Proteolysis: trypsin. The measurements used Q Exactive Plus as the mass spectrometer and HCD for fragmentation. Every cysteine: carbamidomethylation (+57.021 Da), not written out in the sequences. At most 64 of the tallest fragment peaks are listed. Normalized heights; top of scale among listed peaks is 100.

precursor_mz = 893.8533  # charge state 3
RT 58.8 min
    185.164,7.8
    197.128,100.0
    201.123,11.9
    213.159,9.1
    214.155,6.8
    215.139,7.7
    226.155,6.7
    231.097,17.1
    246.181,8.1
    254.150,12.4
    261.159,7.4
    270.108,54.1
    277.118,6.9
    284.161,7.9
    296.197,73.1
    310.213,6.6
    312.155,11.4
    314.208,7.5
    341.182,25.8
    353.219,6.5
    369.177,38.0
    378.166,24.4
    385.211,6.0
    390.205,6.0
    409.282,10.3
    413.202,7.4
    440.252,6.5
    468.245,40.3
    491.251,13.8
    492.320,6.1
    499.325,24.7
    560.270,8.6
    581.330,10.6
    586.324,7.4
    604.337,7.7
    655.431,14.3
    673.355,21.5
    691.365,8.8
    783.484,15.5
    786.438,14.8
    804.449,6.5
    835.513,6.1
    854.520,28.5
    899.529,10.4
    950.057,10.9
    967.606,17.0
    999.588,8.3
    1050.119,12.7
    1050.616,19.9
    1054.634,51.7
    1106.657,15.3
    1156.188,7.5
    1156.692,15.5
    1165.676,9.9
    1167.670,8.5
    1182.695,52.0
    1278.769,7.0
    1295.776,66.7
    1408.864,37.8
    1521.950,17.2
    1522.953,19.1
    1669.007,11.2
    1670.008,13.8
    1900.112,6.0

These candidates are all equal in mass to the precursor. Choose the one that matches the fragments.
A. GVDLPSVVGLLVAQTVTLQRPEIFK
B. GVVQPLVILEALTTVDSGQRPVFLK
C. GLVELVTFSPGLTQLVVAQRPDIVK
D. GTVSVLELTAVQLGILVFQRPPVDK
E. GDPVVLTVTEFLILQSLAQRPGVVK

Select E (GDPVVLTVTEFLILQSLAQRPGVVK).

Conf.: almost certain
Identified fragments: 246.181 -> y2 +VK | 499.325 -> y5 +PGV | 655.431 -> y6 +R | 783.484 -> y7 +Q | 854.520 -> y8 +A | 967.606 -> y9 +L | 1054.634 -> y10 +S | 1182.695 -> y11 +Q | 1295.776 -> y12 +L | 1408.864 -> y13 +I | 1521.950 -> y14 +L | 1669.007 -> y15 +F | 899.529 -> y16++ +E | 950.057 -> y17++ +T | 999.588 -> y18++ +V | 1050.119 -> y19++ +T | 1106.657 -> y20++ +L | 1156.188 -> y21++ +V | 270.108 -> b3 +GDP | 369.177 -> b4 +V | 468.245 -> b5 +V | 581.330 -> b6 +L | 1165.676 -> y11-NH3 | 341.182 -> a4 | 440.252 -> a5 | 185.164 -> VL-CO internal | 197.128 -> PV internal | 201.123 -> TV internal | 213.159 -> VL internal | 215.139 -> LT internal | 231.097 -> TE internal | 254.150 -> PGV internal | 261.159 -> FL internal | 277.118 -> EF internal | 296.197 -> PVV internal | 312.155 -> DPV internal | 314.208 -> VLT internal | 353.219 -> PGVV internal | 378.166 -> TEF internal | 390.205 -> EFL internal | 409.282 -> PVVL internal | 491.251 -> TEFL internal | 1050.616 -> y19++ isotope | 1156.692 -> y21++ isotope | 1522.953 -> y14 isotope | 1670.008 -> y15 isotope